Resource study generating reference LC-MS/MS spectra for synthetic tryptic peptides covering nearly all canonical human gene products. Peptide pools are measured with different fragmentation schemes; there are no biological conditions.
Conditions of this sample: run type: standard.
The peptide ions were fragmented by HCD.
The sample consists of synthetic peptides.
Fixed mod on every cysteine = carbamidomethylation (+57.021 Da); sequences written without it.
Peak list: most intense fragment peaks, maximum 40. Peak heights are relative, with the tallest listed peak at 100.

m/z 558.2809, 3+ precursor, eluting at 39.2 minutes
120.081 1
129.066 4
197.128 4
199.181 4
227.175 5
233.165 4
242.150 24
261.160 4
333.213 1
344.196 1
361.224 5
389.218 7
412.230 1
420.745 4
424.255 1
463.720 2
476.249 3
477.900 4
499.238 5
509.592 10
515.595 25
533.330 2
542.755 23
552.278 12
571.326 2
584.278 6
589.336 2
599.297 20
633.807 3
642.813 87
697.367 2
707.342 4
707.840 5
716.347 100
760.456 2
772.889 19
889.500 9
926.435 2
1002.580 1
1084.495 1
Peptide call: GALFSLSANDIGDGAHK
Confidence in the match: near certain
Molecular formula: C72H113N21O25 | Precursor error: -0.5 ppm | Cleavages seen: 10 of 16 | Measured neutral mass: 1671.821 Da | Residues whose order the peaks leave open: G1-A2, N9-D10, G12-D13, G14-K17
Assigned peaks: 120.08 -> imm(F) | 129.07 -> b2+ | 233.17 -> LF-CO internal | 242.15 -> b3+ | 261.16 -> LF internal | 361.22 -> a4+ | 389.22 -> b4+ | 412.23 -> y4+ | 463.72 -> y9++ | 476.25 -> b5+ | 477.90 -> y14+++ | 499.24 -> y10++ | 515.60 -> y15+++ | 542.76 -> y11++ | 552.28 -> prec-H2O+++ | 571.33 -> b6-H2O+ | 584.28 -> y6+ | 589.34 -> b6+ | 599.30 -> y12++ | 633.81 -> y13-H2O++ | 642.81 -> y13++ | 697.37 -> y7+ | 707.34 -> y14-H2O++ | 707.84 -> y14-NH3++ | 716.35 -> y14++ | 772.89 -> y15++ | 926.44 -> y9+ | 1084.50 -> y11+